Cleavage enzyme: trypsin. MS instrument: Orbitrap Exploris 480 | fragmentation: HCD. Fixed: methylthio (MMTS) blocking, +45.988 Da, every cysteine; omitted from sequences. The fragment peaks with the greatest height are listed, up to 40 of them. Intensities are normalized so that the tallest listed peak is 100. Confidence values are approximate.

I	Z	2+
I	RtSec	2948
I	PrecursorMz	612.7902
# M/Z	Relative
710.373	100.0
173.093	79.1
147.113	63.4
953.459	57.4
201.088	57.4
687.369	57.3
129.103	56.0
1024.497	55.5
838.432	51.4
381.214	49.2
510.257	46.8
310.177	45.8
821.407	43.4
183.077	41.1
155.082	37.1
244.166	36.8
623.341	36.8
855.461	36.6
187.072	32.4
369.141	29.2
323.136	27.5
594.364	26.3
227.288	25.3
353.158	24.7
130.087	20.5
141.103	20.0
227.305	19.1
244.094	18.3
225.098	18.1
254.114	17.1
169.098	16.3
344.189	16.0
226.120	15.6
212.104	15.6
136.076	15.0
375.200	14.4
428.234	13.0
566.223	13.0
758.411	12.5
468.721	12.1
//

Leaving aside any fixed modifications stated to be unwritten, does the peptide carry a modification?
The answer is no.

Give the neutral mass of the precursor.
1223.566 Da, the result of (m/z minus 1.00728) times 2.

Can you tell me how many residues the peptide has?
11 residues.

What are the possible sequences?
{"EAADQSLEAYK": "confident"}

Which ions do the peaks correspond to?
ion	m/z
y6	710.373
a2	173.093
y1	147.113
y8	953.459
b2	201.088
y1-H2O	129.103
y9	1024.497
y7	838.432
y3	381.214
y4	510.257
y2	310.177
y7-NH3	821.407
b2-H2O	183.077
y5	623.341
AD internal	187.072
b4-H2O	369.141
y1-NH3	130.087
DQ internal	244.094
b3-H2O	254.114
imm(Y)	136.076
y8-NH3++	468.721

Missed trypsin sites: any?
Missed cleavages: none.

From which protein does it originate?
14-3-3-like protein GF14 epsilon (GRF10, P48347), residues 144 to 154; the same sequence is also encoded elsewhere (other genes: 2).

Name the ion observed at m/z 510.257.
m/z 510.257 is y4: the last 4 residues (EAYK), charge 1+.

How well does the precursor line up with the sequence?
The m/z should be 612.7908 in theory, so the error is -0.9 ppm.